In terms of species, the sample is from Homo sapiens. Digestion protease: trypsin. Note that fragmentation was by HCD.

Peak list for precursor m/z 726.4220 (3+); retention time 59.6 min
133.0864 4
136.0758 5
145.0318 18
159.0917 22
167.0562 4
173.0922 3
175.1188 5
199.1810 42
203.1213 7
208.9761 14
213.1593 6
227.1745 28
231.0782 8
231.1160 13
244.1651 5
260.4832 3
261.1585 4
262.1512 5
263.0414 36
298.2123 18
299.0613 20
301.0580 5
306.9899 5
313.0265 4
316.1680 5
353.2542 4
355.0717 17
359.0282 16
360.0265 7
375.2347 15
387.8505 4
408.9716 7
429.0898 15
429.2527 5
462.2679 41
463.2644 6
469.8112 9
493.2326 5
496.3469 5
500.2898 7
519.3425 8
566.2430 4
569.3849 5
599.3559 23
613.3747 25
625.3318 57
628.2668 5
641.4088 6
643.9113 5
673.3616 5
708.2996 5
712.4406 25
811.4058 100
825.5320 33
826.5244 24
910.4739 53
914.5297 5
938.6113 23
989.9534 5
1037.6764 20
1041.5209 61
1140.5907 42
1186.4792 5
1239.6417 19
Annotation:
ion	m/z
y1	175.1188
y2	262.1512
y3	375.2347
y4	462.2679
y5	625.3318
y6	811.4058
y7	910.4739
y8	1041.5209
y9	1140.5907
y10	1239.6417
b2	227.1745
b3	298.2123
b4	429.2527
b6	613.3747
b8	825.5320
b9	938.6113
b10	1037.6764
a2	199.1810
int VM-CO	203.1213
int LV	213.1593
int VM	231.1160
int LAM	316.1680
Y immonium	136.0758
W immonium	159.0917
Sequence: LLAMLALVLVVMVWYSISR
P(correct): 98%
PTMs: none
Elemental formula: C104H173N23O23S2
Precursor error: -3.4 ppm
Matched intensity: 64%